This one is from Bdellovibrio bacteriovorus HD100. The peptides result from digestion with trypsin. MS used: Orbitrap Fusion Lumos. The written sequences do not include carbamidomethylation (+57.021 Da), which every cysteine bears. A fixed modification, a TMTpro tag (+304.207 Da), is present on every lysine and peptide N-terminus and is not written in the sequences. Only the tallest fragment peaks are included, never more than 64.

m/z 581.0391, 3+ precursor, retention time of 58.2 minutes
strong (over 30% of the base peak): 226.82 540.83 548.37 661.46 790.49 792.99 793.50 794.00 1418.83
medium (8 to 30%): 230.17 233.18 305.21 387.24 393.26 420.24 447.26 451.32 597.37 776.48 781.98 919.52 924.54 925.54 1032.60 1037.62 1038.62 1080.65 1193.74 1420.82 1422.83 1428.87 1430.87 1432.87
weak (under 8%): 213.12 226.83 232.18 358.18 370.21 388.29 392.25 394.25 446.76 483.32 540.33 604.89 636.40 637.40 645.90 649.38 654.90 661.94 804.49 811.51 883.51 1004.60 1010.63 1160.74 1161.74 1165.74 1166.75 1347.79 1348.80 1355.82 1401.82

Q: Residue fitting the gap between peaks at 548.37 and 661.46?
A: The separation is 113.09, consistent with leucine or isoleucine (L/I) at residue mass 113.08.

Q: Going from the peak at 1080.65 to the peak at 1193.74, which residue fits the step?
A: Here the gap is 113.09, a match for leucine or isoleucine (L/I) with its residue mass of 113.08.

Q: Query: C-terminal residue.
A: Lysine [K].

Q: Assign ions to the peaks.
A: 451.32 y1 +K; 548.37 y2 +P; 661.46 y3 +I; 776.48 y4 +D; 604.89 y5++ +K; 420.24 b1 +D; 483.32 b3++ +LK; 1080.65 b4 +D; 540.83 b4++; 1193.74 b5 +I; 597.37 b5++; 645.90 b6++ +P; 1165.74 a5; 305.21 tag ion

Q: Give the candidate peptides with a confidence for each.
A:
  DLKDIPK, 0.98

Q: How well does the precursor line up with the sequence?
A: Calculated m/z 581.0395 implies an error of -0.7 ppm.

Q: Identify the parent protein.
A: Lon protease (lon, Q6MH16), residues 772 to 778.

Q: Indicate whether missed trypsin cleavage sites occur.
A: The chain stayed uncut after K3, which makes 1.